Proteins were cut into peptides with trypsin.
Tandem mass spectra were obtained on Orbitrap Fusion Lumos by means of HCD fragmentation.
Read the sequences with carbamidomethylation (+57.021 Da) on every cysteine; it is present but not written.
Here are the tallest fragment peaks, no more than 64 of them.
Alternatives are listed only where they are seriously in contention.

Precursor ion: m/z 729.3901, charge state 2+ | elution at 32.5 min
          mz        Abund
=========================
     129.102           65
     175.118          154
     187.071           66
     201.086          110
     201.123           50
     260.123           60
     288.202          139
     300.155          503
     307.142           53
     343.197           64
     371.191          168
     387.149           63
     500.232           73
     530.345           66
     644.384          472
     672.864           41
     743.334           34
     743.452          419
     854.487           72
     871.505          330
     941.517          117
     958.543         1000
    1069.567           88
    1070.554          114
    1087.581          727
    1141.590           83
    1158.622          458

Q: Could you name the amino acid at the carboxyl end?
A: It is arginine (R).

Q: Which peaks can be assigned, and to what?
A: 958.543 -> y7 | 1087.581 -> y8 | 300.155 -> b3 | 644.384 -> y4 | 1158.622 -> y9 | 743.452 -> y5 | 871.505 -> y6 | 371.191 -> b4 | 175.118 -> y1 | 288.202 -> y2 | 941.517 -> y7-NH3 | 1070.554 -> y8-NH3 | 201.086 -> AE internal | 1069.567 -> y8-H2O | 1141.590 -> y9-NH3 | 500.232 -> b5 | 854.487 -> y6-NH3 | 187.071 -> b2 | 530.345 -> y3 | 343.197 -> a4

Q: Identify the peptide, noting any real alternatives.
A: ADIAESQVNK(gg)LR (secure, 99%)

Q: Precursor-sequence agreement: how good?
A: By calculation the m/z is 729.3890, which means an error of +1.5 ppm.

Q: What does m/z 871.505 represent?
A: m/z 871.505: y6, the last 6 residues (QVNKLR), charge 1+.

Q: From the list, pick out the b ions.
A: b2, b3, b4 and b5.